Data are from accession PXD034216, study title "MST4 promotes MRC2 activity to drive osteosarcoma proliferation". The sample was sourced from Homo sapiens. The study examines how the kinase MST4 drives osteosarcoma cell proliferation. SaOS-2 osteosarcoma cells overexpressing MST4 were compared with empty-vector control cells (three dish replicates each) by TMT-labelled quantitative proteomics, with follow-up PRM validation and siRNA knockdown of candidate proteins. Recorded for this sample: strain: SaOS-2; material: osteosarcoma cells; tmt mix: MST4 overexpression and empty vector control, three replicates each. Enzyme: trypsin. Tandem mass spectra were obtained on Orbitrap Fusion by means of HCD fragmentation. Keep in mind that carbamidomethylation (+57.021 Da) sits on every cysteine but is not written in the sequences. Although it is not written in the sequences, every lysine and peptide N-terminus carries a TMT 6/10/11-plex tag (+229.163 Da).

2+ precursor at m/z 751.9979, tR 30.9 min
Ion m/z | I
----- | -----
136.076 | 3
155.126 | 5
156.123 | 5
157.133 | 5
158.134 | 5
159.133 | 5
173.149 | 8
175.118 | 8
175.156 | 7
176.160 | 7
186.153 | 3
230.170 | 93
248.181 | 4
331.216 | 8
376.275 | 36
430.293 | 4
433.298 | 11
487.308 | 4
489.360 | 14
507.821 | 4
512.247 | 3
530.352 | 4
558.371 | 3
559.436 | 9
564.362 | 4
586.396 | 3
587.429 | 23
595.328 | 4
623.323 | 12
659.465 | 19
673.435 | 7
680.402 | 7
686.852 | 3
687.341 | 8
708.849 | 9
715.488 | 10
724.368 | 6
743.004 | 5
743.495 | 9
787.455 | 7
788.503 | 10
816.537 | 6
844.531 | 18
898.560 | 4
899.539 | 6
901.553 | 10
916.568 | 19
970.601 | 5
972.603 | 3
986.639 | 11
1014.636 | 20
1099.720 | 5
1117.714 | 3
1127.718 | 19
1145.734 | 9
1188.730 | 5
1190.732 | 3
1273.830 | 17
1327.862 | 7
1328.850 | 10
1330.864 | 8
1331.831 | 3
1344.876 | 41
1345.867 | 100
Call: KQEGLLK (confidence 99%)
Bonds covered: 6 of 6
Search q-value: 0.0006
Precursor neutral mass: 1501.981 Da
Order not fixed by the main ion series: none
Assignments: 230.170 -> whole tag | 376.275 -> y1+ | 489.360 -> y2+ | 507.821 -> b5++ | 559.436 -> a1+ | 564.362 -> b6++ | 587.429 -> b1+ | 659.465 -> y4+ | 715.488 -> b2+ | 788.503 -> y5+ | 816.537 -> a3+ | 844.531 -> b3+ | 898.560 -> y6-H2O+ | 899.539 -> y6-NH3+ | 901.553 -> b4+ | 916.568 -> y6+ | 986.639 -> a5+ | 1014.636 -> b5+ | 1099.720 -> a6+ | 1127.718 -> b6+